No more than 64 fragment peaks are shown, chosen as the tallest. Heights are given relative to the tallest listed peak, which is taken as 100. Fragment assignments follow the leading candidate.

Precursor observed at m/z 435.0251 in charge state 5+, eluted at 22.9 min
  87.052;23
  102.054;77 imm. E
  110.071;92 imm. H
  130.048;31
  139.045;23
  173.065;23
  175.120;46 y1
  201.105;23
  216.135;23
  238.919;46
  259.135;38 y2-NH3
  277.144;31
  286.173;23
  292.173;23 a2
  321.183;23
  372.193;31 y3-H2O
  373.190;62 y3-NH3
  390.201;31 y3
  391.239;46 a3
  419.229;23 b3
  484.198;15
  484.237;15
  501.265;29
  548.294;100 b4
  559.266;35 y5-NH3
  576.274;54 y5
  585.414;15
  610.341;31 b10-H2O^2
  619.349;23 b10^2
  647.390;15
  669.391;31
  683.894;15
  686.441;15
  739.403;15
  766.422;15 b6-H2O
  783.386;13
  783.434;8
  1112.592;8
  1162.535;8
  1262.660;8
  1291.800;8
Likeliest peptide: RYVEVHRPLSQTEGENTR (prob. 90%)
Formula: C91H147N31O31
Precursor error: +0.5 ppm
Matched intensity: 60%
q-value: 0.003
Observed mass: 2170.089 Da

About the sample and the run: The digesting enzyme was trypsin.